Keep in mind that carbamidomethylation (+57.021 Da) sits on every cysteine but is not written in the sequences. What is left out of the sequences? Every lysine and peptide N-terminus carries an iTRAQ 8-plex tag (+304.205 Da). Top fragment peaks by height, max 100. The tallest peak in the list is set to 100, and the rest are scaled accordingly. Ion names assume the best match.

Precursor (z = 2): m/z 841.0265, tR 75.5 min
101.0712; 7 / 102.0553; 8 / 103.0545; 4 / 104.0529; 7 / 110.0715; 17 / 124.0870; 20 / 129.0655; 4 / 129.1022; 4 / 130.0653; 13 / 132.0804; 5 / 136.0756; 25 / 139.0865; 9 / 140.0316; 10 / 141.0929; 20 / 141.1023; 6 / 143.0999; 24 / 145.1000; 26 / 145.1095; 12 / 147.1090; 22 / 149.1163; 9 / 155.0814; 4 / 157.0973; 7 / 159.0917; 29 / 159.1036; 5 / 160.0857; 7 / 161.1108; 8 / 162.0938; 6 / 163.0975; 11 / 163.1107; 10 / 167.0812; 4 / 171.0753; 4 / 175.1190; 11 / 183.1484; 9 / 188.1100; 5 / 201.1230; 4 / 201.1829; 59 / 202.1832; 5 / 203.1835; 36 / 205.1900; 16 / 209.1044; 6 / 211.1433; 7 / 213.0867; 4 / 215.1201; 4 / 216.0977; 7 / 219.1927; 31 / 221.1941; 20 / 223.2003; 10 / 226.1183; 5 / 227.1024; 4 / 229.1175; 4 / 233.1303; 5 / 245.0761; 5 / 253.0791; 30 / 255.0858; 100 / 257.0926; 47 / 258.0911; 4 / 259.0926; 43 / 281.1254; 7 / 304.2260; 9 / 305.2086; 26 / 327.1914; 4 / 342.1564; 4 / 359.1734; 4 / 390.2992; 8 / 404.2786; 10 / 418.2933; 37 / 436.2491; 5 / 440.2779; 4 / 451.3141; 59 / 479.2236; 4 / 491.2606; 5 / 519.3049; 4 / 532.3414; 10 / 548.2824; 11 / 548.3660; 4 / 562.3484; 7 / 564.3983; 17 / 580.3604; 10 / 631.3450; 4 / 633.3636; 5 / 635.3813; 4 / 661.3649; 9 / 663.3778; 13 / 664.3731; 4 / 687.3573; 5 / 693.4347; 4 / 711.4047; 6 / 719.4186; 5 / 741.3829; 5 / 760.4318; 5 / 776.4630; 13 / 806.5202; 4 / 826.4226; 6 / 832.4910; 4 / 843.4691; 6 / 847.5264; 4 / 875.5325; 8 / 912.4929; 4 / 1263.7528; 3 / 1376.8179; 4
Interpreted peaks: 451.3141 = y1; 564.3983 = y2; 693.4347 = y3; 806.5202 = y4; 1263.7528 = y8; 418.2933 = b1; 532.3414 = b2; 663.3778 = b3; 776.4630 = b4; 875.5325 = b5; 390.2992 = a1; 635.3813 = a3; 847.5264 = a5; 102.0553 = immonium E; 104.0529 = immonium M; 305.2086 = intact tag
Proposed peptide: INMLVIELK
Probability correct: 99%
Other possibilities: nothing close
Precursor mass error: -5.0 ppm
Explained intensity: 19%
Cleavages seen: 8 of 8
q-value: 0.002
Protein: Cytoplasmic dynein 1 heavy chain 1 (DYNC1H1, Q14204)
Position in protein: 1396-1404
Protein's organism: Homo sapiens
Residues whose order the peaks leave open: none

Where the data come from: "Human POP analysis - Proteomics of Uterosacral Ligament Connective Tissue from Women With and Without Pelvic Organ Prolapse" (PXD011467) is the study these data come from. This one is from Homo sapiens. Proteins were digested with trypsin. Data were collected on Q Exactive.